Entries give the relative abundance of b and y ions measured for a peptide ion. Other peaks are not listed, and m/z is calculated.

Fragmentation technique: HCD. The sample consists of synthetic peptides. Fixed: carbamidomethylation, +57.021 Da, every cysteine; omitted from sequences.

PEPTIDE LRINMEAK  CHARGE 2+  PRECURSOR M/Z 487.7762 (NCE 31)
```text
picco 147.113 int. 42 (y(1))
picco 218.150 int. 63 (y(2))
picco 270.192 int. 4 (b(2))
picco 314.684 int. 2 (b(5)++)
picco 347.193 int. 4 (y(3))
picco 379.205 int. 4 (b(6)++)
picco 478.233 int. 1 (y(4))
picco 497.319 int. 14 (b(4))
picco 592.276 int. 2 (y(5))
picco 628.360 int. 24 (b(5))
picco 705.360 int. 8 (y(6))
picco 757.403 int. 100 (b(6))
picco 828.440 int. 41 (b(7))
```

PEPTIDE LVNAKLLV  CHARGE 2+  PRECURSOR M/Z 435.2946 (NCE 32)
```text
picco 118.086 int. 49 (y(1))
picco 213.160 int. 100 (b(2))
picco 231.170 int. 16 (y(2))
picco 327.203 int. 22 (b(3))
picco 344.254 int. 4 (y(3))
picco 398.240 int. 17 (b(4))
picco 472.349 int. 55 (y(4))
picco 526.335 int. 58 (b(5))
picco 543.386 int. 35 (y(5))
picco 639.419 int. 86 (b(6))
picco 657.429 int. 100 (y(6))
picco 752.503 int. 15 (b(7))
picco 756.498 int. 18 (y(7))
```

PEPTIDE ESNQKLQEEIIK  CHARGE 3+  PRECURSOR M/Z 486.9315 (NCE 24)
```text
picco 147.113 int. 29 (y(1))
picco 217.082 int. 4 (b(2))
picco 260.197 int. 22 (y(2))
picco 373.281 int. 14 (y(3))
picco 380.216 int. 9 (y(6)++)
picco 436.758 int. 19 (y(7)++)
picco 500.806 int. 97 (y(8)++)
picco 502.324 int. 33 (y(4))
picco 564.835 int. 30 (y(9)++)
picco 621.856 int. 63 (y(10)++)
picco 631.366 int. 100 (y(5))
picco 665.372 int. 40 (y(11)++)
picco 759.425 int. 53 (y(6))
picco 872.509 int. 20 (y(7))
```

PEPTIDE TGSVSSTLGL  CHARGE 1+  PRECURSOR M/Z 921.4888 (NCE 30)
```text
picco 132.102 int. 11 (y(1))
picco 159.076 int. 26 (b(2))
picco 189.123 int. 26 (y(2))
picco 246.108 int. 100 (b(3))
picco 302.207 int. 63 (y(3))
picco 345.177 int. 71 (b(4))
picco 432.209 int. 100 (b(5))
picco 490.287 int. 23 (y(5))
picco 519.241 int. 26 (b(6))
picco 577.319 int. 26 (y(6))
picco 620.289 int. 34 (b(7))
picco 733.373 int. 37 (b(8))
picco 790.394 int. 31 (b(9))
```

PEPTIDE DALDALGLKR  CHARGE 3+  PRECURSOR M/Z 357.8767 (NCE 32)
```text
picco 175.119 int. 28 (y(1))
picco 187.071 int. 21 (b(2))
picco 293.705 int. 18 (y(5)++)
picco 300.155 int. 17 (b(3))
picco 303.214 int. 8 (y(2))
picco 329.224 int. 13 (y(6)++)
picco 386.737 int. 23 (y(7)++)
picco 416.298 int. 8 (y(3))
picco 473.319 int. 100 (y(4))
picco 586.404 int. 40 (y(5))
picco 657.441 int. 37 (y(6))
picco 772.468 int. 42 (y(7))
```

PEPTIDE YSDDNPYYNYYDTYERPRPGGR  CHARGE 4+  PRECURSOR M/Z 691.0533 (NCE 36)
```text
picco 175.119 int. 27 (y(1))
picco 251.103 int. 36 (b(2))
picco 265.828 int. 5 (y(7)+++)
picco 320.188 int. 12 (y(6)++)
picco 366.130 int. 12 (b(3))
picco 386.215 int. 26 (y(4))
picco 396.879 int. 15 (y(10)+++)
picco 398.238 int. 33 (y(7)++)
picco 481.157 int. 18 (b(4))
picco 543.930 int. 4 (y(13)+++)
picco 581.945 int. 15 (y(14)+++)
picco 594.815 int. 100 (y(10)++)
picco 595.199 int. 7 (b(5))
picco 636.299 int. 66 (y(15)+++)
picco 639.369 int. 18 (y(6))
picco 652.329 int. 18 (y(11)++)
picco 690.654 int. 23 (y(16)+++)
picco 723.005 int. 93 (y(17)+++)
picco 733.860 int. 33 (y(12)++)
picco 815.392 int. 34 (y(13)++)
picco 837.703 int. 5 (y(20)+++)
picco 872.414 int. 60 (y(14)++)
picco 953.945 int. 84 (y(15)++)
picco 1035.477 int. 41 (y(16)++)
picco 1084.003 int. 19 (y(17)++)
picco 1087.576 int. 5 (y(9))
```

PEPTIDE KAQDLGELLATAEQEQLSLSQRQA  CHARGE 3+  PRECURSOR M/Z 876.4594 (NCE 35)
```text
picco 200.139 int. 7 (b(2))
picco 218.114 int. 10 (y(2))
picco 328.198 int. 7 (b(3))
picco 374.215 int. 16 (y(3))
picco 428.232 int. 5 (b(8)++)
picco 443.225 int. 14 (b(4))
picco 484.774 int. 12 (b(9)++)
picco 502.273 int. 26 (y(4))
picco 520.293 int. 5 (b(10)++)
picco 556.309 int. 12 (b(5))
picco 570.817 int. 5 (b(11)++)
picco 589.305 int. 82 (y(5))
picco 613.330 int. 7 (b(6))
picco 644.336 int. 5 (y(11)++)
picco 702.389 int. 36 (y(6))
picco 742.373 int. 29 (b(7))
picco 789.421 int. 100 (y(7))
picco 799.407 int. 12 (b(15)++)
picco 855.457 int. 60 (b(8))
picco 902.505 int. 38 (y(8))
picco 968.541 int. 30 (b(9))
picco 1030.564 int. 27 (y(9))
picco 1039.578 int. 25 (b(10))
picco 1140.626 int. 8 (b(11))
picco 1159.607 int. 18 (y(10))
picco 1211.663 int. 11 (b(12))
picco 1340.706 int. 8 (b(13))
picco 1416.708 int. 7 (y(12))
```

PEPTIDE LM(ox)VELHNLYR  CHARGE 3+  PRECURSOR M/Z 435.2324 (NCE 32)
```text
picco 175.119 int. 41 (y(1))
picco 261.127 int. 21 (b(2))
picco 338.182 int. 26 (y(2))
picco 351.688 int. 60 (y(5)++)
picco 360.195 int. 5 (b(3))
picco 408.230 int. 34 (y(6)++)
picco 427.215 int. 1 (b(7)++)
picco 451.266 int. 33 (y(3))
picco 472.751 int. 16 (y(7)++)
picco 489.238 int. 8 (b(4))
picco 522.285 int. 30 (y(8)++)
picco 565.309 int. 100 (y(4))
picco 595.803 int. 14 (y(9)++)
picco 702.368 int. 68 (y(5))
picco 815.452 int. 43 (y(6))
picco 944.495 int. 40 (y(7))
picco 1043.563 int. 4 (y(8))
```

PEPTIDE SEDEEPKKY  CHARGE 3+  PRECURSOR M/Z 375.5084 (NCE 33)
```text
picco 182.081 int. 37 (y(1))
picco 217.082 int. 100 (b(2))
picco 268.166 int. 31 (y(4)++)
picco 310.176 int. 73 (y(2))
picco 332.109 int. 8 (b(3))
picco 397.208 int. 5 (y(6)++)
picco 438.271 int. 22 (y(3))
picco 454.722 int. 17 (y(7)++)
picco 535.324 int. 59 (y(4))
picco 664.366 int. 7 (y(5))
picco 793.409 int. 3 (y(6))
picco 908.436 int. 4 (y(7))
```

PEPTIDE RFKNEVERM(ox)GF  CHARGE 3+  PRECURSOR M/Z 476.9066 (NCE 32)
```text
picco 166.086 int. 42 (y(1))
picco 223.108 int. 13 (y(2))
picco 273.661 int. 18 (b(4)++)
picco 304.177 int. 48 (b(2))
picco 338.182 int. 31 (b(5)++)
picco 387.716 int. 21 (b(6)++)
picco 432.272 int. 66 (b(3))
picco 526.244 int. 21 (y(4))
picco 530.288 int. 16 (b(8)++)
picco 546.315 int. 26 (b(4))
picco 632.317 int. 16 (b(10)++)
picco 655.287 int. 100 (y(5))
picco 675.357 int. 37 (b(5))
picco 754.355 int. 37 (y(6))
picco 883.398 int. 24 (y(7))
```

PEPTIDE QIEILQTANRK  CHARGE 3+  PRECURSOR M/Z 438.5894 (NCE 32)
```text
picco 147.113 int. 11 (y(1))
picco 242.150 int. 20 (b(2))
picco 295.174 int. 7 (y(5)++)
picco 303.214 int. 9 (y(2))
picco 359.204 int. 13 (y(6)++)
picco 371.193 int. 9 (b(3))
picco 415.746 int. 32 (y(7)++)
picco 417.257 int. 16 (y(3))
picco 472.288 int. 11 (y(8)++)
picco 484.277 int. 3 (b(4))
picco 488.294 int. 36 (y(4))
picco 536.809 int. 17 (y(9)++)
picco 589.342 int. 100 (y(5))
picco 717.400 int. 44 (y(6))
picco 830.484 int. 26 (y(7))
picco 943.568 int. 2 (y(8))
```

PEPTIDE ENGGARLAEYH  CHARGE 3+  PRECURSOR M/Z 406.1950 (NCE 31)
```text
picco 156.077 int. 100 (y(1))
picco 244.093 int. 1 (b(2))
picco 260.114 int. 1 (y(4)++)
picco 319.140 int. 34 (y(2))
picco 394.706 int. 10 (y(6)++)
picco 430.225 int. 24 (y(7)++)
picco 448.183 int. 10 (y(3))
picco 458.735 int. 13 (y(8)++)
picco 487.246 int. 39 (y(9)++)
picco 519.220 int. 13 (y(4))
picco 544.268 int. 6 (y(10)++)
picco 632.304 int. 3 (y(5))
picco 769.395 int. 5 (b(8))
```